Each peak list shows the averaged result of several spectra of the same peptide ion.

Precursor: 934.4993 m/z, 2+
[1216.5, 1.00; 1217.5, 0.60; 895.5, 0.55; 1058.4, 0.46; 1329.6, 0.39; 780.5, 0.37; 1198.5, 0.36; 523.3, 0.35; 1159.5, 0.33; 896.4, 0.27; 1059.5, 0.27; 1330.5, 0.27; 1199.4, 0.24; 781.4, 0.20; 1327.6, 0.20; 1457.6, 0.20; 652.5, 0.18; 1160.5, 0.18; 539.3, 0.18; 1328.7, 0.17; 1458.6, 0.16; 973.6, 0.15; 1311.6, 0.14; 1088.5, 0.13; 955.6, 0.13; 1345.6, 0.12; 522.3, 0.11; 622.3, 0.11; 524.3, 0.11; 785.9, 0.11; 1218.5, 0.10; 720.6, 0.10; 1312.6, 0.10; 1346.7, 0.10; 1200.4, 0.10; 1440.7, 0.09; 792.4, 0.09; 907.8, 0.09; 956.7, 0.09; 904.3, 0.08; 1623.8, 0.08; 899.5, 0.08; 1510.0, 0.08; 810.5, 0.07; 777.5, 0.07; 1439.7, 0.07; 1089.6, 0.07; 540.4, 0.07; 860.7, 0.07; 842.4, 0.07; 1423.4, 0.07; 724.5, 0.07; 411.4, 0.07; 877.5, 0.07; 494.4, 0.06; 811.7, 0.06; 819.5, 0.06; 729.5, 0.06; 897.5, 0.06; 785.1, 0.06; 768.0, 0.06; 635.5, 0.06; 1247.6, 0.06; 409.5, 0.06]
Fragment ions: 1216.5 y11, 1217.5 y11 13C, 895.5 y8, 1058.4 y9, 1329.6 y12, 780.5 y7, 523.3 y4, 1159.5 y10, 896.4 y8 13C, 1059.5 y9 13C, 1330.5 y12 13C, 781.4 y7 13C, 1327.6 b13-H2O, 1457.6 y13, 652.5 b6, 1160.5 y10 13C, 539.3 b5, 1458.6 y13 13C, 973.6 b9, 1311.6 y12-H2O, 1088.5 b10, 955.6 b9-H2O, 1345.6 b13, 522.3 b5-NH3, 622.3 y5, 524.3 y4 13C, 785.9 y14²⁺, 1312.6 y12-H2O 13C, 1346.7 b13 13C, 1440.7 y13-NH3, 792.4 b8-H2O, 956.7 b9-H2O 13C, 810.5 b8, 1439.7 y13-H2O, 1089.6 b10 13C, 540.4 b5 13C, 842.4 y15²⁺, 411.4 b4, 877.5 y8-H2O, 729.5 y13²⁺, 635.5 b6-NH3
Candidates, best first:
#1 LAIIQLGTYDGTVYNAR - 0.99
Modified residues: none | Formula: C84H134N22O26 | Calculated mass: 1866.9840 Da | Intensity explained: 79% | Bonds covered: 11 of 16 | Protein match: Constitutive ornithine decarboxylase (speC, P21169) | Residues the ladder does not order: L1-A2, G11-T12, Y14-R17

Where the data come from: The material is from Escherichia coli. Peptides were fragmented with CID. Fragment m/z values are accurate only to about 0.5.